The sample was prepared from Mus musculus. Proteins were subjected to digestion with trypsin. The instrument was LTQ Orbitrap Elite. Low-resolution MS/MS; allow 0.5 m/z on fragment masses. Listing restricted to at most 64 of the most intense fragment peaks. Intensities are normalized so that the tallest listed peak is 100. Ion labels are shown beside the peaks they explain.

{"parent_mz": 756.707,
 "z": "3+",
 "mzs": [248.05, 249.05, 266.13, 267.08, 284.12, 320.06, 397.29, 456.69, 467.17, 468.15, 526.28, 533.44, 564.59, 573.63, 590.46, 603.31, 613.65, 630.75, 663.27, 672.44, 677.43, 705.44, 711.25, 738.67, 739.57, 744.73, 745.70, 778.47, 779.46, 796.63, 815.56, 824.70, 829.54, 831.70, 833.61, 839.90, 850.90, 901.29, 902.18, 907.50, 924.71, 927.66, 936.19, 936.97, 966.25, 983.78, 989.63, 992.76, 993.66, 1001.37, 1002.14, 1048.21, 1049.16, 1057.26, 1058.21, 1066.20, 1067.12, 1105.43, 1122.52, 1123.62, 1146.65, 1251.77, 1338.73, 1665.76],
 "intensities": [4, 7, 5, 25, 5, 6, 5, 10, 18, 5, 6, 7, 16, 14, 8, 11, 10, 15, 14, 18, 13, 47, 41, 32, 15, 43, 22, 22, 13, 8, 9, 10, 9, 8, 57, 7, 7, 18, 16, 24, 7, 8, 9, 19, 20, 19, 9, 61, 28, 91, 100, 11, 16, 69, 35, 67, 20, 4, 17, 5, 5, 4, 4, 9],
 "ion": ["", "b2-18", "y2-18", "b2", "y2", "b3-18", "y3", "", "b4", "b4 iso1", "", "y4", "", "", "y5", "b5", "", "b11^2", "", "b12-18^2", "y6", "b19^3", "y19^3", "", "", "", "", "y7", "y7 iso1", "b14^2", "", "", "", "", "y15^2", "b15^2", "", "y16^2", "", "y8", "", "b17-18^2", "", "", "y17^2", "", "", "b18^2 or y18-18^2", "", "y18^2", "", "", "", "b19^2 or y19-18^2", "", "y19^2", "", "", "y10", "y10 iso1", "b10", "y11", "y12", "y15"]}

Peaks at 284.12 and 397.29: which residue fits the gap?
Gap of 113.17 observed, consistent with residue mass 113.08 for leucine or isoleucine (L/I).

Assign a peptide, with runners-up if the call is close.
{"HEAEK(+8)PETSENTETSGK(+8)IEK(+8)": "99%"}

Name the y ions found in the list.
y2, y3, y4, y5, y6, y7, y8, y10, y11, y12, y15, y16, y17, y18 and y19.

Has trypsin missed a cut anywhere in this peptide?
No missed cleavages.